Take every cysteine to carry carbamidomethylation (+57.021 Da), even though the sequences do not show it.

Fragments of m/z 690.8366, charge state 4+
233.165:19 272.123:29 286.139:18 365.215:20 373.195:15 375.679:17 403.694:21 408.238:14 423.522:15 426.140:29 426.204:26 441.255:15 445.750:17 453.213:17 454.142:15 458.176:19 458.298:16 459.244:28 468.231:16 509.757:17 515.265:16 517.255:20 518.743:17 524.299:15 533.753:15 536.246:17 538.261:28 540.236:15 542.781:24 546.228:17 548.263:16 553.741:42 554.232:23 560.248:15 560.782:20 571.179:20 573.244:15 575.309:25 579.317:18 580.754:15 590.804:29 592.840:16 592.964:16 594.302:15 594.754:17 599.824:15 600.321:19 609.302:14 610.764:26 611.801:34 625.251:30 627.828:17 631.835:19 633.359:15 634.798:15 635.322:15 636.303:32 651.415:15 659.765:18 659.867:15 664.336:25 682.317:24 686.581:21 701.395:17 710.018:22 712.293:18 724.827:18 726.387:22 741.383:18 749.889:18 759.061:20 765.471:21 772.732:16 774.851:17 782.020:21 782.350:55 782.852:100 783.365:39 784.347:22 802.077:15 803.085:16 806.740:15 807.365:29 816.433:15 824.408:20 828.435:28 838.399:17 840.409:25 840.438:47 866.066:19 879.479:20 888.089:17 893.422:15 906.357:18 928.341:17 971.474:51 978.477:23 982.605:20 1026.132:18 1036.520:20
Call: (-17.03)-QMNNSAKPHDVSGVDLLMNNHQSLK
How sure: 0.90
Modified residues: cyclisation to pyroglutamate on the N-terminus; Chemical formula: C115H186N36O39S2; Theoretical neutral mass: 2759.3119 Da; Precursor mass error: +1.9 ppm; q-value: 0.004; Order not fixed by the main ion series: Q1-N3, N4-D10, V11-V14, N20-K25
Fragment assignments: 454.142 -> b4-NH3 | 542.781 -> y9++ | 553.741 -> b10++ | 590.804 -> y10-NH3++ | 594.754 -> b11-NH3++ | 686.581 -> p-NH3++++ | 724.827 -> b14++ | 726.387 -> y6 | 782.350 -> b15++ | 782.852 -> b15++ isotope | 802.077 -> y22+++ | 840.438 -> y7 | 971.474 -> y8

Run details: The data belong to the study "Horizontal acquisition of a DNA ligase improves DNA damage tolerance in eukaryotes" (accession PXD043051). Sampled organism(s): Adineta vaga. Proteolysis was carried out with trypsin. Tandem mass spectra were obtained on timsTOF Pro.